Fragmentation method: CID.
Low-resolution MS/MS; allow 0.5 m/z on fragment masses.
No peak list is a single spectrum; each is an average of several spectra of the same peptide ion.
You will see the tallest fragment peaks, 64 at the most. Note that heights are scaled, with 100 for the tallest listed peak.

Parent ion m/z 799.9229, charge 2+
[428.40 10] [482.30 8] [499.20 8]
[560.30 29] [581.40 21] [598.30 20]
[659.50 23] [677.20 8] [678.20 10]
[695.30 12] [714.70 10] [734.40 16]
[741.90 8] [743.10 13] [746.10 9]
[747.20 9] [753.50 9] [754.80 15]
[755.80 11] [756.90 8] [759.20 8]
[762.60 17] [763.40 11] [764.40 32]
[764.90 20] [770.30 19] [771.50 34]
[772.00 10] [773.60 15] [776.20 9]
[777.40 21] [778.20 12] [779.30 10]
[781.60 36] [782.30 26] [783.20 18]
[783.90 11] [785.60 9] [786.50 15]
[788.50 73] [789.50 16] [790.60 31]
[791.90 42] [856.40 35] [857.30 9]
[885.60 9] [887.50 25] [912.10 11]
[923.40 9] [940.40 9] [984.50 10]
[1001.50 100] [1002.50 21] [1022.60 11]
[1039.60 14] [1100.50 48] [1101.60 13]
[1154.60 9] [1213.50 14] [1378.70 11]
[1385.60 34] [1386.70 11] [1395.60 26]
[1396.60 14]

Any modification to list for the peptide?
No.

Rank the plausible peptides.
NVGDLVNVEVDQIGK
Confidence: 99%

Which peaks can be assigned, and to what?
482.30 b5-NH3, 499.20 b5, 560.30 y5, 581.40 b6-NH3, 598.30 b6, 659.50 y6, 695.30 b7-NH3, 743.10 y14++, 788.50 y7, 789.50 y7 M+1, 790.60 precursor-H2O++, 791.90 precursor-NH3++, 887.50 y8, 923.40 b9-NH3, 940.40 b9, 984.50 y9-NH3, 1001.50 y9, 1002.50 y9 M+1, 1039.60 b10, 1100.50 y10, 1101.60 y10 M+1, 1154.60 b11, 1213.50 y11, 1378.70 b13-NH3, 1385.60 y13, 1386.70 y13 M+1, 1395.60 b13, 1396.60 b13 M+1

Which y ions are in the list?
y5, y6, y7, y8, y9, y10, y11, y13 and y14.

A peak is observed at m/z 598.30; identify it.
The annotation at m/z 598.30 is b6, which stands for the first 6 residues (NVGDLV), charge 1+.

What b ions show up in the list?
b5, b6, b9, b10, b11 and b13.